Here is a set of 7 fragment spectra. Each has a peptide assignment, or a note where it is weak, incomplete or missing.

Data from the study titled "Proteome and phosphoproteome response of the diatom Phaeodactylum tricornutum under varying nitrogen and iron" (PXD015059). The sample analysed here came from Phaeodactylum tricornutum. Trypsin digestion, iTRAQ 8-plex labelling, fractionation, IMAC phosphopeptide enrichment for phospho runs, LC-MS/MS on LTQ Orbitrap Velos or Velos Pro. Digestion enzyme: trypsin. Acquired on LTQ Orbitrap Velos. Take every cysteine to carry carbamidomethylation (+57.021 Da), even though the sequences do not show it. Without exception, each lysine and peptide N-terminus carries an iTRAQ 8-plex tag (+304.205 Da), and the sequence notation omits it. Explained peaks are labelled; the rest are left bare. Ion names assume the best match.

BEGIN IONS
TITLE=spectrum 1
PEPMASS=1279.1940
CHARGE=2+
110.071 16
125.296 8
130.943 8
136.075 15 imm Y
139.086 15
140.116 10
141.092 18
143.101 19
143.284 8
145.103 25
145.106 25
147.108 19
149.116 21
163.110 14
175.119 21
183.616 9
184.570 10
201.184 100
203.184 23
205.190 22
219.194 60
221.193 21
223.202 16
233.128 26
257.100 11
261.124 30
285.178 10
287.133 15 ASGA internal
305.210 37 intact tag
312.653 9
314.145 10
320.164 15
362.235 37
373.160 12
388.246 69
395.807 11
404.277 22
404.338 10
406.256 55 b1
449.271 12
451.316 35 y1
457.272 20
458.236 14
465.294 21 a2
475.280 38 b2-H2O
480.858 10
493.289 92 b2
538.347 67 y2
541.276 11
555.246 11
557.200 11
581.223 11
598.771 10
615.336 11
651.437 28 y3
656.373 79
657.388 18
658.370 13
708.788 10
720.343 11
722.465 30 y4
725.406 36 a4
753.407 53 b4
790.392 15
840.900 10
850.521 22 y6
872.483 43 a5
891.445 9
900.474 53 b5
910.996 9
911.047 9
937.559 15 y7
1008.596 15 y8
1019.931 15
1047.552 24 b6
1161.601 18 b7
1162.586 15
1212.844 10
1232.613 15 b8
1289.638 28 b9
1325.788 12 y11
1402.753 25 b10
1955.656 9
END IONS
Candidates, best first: {"TSPYFFNAGLFASGAALSK": "99%"}

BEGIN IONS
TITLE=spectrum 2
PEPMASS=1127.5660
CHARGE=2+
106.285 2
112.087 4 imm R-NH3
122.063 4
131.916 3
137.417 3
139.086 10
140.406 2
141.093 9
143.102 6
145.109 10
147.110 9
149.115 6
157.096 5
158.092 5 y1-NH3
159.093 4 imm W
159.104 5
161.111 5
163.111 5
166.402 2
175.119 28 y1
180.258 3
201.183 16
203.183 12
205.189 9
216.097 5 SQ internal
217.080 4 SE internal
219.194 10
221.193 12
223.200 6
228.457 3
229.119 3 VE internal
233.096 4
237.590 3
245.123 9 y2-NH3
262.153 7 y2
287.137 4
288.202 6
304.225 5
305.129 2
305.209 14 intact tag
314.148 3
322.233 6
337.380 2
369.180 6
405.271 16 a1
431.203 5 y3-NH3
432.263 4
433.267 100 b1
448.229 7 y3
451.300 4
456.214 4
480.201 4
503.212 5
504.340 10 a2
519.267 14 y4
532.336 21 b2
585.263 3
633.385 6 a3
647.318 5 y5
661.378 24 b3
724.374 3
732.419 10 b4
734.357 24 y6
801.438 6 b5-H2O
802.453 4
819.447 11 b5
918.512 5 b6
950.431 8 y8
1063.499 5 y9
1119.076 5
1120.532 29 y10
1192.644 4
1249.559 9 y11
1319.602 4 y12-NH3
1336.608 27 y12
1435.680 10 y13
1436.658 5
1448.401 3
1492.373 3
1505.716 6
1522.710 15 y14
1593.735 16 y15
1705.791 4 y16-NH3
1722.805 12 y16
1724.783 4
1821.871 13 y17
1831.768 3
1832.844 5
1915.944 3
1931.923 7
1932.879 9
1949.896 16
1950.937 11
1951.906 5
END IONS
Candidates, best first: {"QVEASVSEGLSESQAWSR": "99%"}

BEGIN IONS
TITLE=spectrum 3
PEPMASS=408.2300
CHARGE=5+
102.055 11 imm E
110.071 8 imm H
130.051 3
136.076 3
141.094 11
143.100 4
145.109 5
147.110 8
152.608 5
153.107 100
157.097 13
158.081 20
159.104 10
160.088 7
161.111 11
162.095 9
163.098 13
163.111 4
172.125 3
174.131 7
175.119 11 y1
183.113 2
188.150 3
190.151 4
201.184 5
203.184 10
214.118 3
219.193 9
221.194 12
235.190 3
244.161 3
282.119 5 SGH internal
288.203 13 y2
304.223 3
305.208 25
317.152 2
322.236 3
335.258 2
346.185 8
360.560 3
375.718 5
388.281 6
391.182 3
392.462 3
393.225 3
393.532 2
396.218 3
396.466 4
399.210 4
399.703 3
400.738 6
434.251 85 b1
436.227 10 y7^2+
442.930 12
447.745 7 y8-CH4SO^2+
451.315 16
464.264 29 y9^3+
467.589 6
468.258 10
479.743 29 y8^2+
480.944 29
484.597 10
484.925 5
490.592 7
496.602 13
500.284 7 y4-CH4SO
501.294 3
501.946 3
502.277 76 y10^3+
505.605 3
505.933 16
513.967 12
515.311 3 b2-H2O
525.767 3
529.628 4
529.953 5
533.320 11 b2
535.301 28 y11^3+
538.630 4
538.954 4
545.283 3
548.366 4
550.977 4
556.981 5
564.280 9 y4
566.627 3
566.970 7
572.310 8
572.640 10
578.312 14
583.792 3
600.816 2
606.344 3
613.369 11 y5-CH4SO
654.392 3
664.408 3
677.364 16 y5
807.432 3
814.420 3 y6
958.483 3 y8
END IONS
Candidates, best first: {"EVNKSGHLM[+15.9949]ELR": "99%"}

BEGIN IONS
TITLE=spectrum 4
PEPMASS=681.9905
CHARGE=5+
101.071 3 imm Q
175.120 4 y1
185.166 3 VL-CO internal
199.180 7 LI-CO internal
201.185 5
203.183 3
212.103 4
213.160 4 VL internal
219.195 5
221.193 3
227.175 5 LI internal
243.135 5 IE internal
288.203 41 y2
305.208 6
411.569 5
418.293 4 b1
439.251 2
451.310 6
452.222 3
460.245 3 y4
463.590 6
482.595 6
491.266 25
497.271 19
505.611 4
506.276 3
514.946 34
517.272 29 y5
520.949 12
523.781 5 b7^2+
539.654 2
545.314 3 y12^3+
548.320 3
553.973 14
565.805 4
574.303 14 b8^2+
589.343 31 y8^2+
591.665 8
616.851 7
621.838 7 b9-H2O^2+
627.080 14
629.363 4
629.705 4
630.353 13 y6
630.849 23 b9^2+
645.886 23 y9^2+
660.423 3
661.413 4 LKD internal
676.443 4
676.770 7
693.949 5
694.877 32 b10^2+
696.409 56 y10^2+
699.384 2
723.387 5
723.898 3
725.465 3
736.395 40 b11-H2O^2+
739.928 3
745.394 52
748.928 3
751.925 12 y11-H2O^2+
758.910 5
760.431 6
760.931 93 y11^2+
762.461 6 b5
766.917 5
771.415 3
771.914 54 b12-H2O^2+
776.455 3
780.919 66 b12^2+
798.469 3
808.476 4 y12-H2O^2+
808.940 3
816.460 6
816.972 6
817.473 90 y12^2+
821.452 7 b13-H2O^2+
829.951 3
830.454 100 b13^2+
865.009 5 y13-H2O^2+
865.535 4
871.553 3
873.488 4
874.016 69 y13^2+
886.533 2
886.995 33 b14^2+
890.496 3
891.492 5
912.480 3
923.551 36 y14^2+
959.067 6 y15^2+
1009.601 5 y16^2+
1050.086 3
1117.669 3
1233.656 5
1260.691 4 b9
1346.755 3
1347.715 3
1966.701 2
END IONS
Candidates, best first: {"ISGSLHM[+15.9949]TIQTAVLIETLKDLGGDIR": "99%"}

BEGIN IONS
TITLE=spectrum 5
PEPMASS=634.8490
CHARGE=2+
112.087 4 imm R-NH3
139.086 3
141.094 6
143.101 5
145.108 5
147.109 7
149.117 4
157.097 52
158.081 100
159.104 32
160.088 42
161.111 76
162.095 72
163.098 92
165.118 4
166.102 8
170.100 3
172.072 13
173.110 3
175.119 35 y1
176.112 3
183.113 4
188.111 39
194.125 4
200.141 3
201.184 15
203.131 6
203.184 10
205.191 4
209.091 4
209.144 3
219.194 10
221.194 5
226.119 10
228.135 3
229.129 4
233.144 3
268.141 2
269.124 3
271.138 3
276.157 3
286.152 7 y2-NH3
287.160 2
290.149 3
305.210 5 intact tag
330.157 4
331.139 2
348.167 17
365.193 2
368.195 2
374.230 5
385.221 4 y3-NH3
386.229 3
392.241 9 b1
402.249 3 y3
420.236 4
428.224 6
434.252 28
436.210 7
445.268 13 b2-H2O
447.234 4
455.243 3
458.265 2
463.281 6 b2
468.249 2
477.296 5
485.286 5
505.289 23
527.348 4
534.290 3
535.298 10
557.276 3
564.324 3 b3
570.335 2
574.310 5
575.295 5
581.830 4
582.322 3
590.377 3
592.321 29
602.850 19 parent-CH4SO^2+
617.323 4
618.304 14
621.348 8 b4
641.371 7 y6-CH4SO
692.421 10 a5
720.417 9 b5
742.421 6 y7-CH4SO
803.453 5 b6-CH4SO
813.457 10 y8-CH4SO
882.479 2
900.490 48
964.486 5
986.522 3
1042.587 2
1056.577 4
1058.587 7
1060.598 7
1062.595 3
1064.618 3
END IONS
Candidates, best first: {"SATGVM[+15.9949]VQR": "90%"}

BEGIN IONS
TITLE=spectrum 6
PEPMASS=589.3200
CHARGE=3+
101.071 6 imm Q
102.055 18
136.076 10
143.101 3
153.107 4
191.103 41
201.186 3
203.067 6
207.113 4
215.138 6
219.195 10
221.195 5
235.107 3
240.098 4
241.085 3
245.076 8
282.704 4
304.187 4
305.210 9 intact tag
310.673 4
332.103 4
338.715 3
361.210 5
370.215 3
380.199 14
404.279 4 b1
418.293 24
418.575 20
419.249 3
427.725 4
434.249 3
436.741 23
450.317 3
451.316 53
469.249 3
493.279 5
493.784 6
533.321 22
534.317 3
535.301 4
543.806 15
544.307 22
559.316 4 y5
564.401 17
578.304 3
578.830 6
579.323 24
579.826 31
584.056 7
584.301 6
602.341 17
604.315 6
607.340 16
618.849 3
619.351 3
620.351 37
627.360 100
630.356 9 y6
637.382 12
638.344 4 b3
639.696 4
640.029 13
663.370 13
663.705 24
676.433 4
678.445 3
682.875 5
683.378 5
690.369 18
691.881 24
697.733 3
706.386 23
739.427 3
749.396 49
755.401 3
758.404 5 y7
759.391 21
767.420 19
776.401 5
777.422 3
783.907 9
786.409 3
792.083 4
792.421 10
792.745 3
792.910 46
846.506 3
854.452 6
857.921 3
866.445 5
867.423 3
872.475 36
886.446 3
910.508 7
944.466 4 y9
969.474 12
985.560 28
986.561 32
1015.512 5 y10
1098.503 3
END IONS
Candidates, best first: {"VM[+15.9949]SLADAQAIDGVR": "90%"}

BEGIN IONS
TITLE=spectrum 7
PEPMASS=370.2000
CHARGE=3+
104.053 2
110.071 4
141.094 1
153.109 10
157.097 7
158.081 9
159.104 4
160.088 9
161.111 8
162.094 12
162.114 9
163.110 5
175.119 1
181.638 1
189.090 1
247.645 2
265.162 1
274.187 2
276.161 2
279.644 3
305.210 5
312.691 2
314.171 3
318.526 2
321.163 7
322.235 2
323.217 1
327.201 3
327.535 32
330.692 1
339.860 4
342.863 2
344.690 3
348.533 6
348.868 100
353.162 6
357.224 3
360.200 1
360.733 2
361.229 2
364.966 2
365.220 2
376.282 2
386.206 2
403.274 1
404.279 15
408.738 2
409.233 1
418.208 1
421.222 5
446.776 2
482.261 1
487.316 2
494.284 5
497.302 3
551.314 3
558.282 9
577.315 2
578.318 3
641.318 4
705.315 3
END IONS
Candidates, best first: not identified